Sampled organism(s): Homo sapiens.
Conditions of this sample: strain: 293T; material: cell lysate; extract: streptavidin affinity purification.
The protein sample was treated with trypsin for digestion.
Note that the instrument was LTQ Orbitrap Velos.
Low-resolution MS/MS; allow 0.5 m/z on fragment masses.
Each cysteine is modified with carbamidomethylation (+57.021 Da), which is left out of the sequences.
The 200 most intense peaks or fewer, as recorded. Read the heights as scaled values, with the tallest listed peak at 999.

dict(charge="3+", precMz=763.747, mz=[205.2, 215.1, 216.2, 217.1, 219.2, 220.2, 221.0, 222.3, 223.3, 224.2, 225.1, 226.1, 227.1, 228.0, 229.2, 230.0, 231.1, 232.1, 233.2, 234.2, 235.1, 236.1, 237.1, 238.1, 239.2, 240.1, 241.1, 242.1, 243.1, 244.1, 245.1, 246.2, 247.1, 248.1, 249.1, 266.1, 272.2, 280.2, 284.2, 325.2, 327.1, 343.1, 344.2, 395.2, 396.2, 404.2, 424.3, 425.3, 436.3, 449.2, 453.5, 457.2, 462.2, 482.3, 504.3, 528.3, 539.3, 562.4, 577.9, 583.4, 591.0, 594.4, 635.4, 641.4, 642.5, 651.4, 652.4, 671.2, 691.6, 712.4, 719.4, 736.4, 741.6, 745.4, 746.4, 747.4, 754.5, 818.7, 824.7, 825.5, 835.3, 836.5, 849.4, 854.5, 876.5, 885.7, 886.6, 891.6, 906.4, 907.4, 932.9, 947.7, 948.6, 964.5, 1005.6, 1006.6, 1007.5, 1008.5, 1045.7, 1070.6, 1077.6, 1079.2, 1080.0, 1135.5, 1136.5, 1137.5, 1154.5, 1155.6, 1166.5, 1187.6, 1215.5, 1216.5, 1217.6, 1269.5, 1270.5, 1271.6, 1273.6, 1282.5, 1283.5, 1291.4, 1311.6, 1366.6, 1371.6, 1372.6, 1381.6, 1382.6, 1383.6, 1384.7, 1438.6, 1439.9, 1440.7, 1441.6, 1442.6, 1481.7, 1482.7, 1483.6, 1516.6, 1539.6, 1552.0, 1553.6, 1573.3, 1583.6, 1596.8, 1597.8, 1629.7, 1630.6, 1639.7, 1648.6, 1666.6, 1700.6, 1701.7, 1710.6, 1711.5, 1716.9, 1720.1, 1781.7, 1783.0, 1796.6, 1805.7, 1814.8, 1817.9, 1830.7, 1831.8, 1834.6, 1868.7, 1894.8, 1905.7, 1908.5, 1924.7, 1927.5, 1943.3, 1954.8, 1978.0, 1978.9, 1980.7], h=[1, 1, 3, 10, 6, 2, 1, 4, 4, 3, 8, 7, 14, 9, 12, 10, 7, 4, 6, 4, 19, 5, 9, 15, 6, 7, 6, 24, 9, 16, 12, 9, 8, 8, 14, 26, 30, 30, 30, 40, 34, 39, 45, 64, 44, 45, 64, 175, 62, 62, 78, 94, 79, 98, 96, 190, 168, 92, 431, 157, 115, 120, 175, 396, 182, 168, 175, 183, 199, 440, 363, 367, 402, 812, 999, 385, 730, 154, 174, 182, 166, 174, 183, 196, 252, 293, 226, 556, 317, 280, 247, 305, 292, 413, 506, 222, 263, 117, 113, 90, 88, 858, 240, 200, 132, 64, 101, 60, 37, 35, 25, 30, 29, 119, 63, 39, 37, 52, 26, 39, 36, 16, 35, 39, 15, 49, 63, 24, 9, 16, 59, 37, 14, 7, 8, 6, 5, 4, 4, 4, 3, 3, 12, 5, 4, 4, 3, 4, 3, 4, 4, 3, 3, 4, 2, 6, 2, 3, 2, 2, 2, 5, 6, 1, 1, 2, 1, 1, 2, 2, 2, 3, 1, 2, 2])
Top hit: K(+4.03)FDLGQDVIDFTGHALALYR(+6.02) [0.99]
Elemental formula: C99[13C]6H155[2H]4N27O30
Calculated monoisotopic mass: 2288.2199 Da
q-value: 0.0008
Observed mass: 2288.219 Da
Residues the ladder does not order: G5-D7, Y19-R20
Peaks accounted for: 280.2 [b2] | 327.1 [y2-NH3] | 344.2 [y2] | 395.2 [b3] | 425.3 [y7^2] | 457.2 [y3] | 504.3 [y9^2] | 528.3 [y4] | 577.9 [y10^2] | 635.4 [y11^2] | 641.4 [y5] | 642.5 [y5 isotope] | 712.4 [y6] | 741.6 [y13^2] | 824.7 [b15^2] | 849.4 [y7] | 891.6 [y16^2] | 906.4 [y8] | 947.7 [y17^2] | 964.5 [b18-H2O^2] | 1005.6 [y18^2] | 1007.5 [y9] | 1008.5 [y9 isotope] | 1079.2 [y19^2] | 1135.5 [b10] | 1136.5 [b10 isotope] | 1154.5 [y10] | 1155.6 [y10 isotope] | 1269.5 [y11] | 1270.5 [y11 isotope] | 1282.5 [b11] | 1283.5 [b11 isotope] | 1382.6 [y12] | 1383.6 [b12] | 1384.7 [b12 isotope] | 1440.7 [b13] | 1441.6 [b13 isotope]